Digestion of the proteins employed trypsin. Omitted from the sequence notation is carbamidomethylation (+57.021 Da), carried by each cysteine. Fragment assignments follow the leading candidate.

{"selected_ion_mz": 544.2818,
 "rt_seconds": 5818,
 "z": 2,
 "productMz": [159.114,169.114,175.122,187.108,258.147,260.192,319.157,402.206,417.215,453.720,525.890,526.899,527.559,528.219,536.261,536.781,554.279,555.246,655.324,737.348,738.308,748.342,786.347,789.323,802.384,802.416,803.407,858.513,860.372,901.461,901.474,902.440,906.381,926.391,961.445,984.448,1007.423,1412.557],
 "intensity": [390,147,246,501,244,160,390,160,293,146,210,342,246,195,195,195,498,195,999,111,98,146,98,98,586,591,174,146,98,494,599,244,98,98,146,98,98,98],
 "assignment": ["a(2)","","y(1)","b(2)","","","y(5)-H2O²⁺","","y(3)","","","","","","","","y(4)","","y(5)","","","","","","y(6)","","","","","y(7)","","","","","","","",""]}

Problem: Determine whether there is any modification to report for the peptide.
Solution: No.

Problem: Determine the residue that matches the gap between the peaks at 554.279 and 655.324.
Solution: Observed 101.045, residue mass 101.048, matched to threonine (T).

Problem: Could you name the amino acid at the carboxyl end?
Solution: It is arginine (R).

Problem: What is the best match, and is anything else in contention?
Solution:
- SVVFTHNQR | secure

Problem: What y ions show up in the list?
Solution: y1, y3, y4, y5, y6 and y7.

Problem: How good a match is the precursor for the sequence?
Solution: The calculated value is m/z 544.2858, and the resulting error is -7.3 ppm.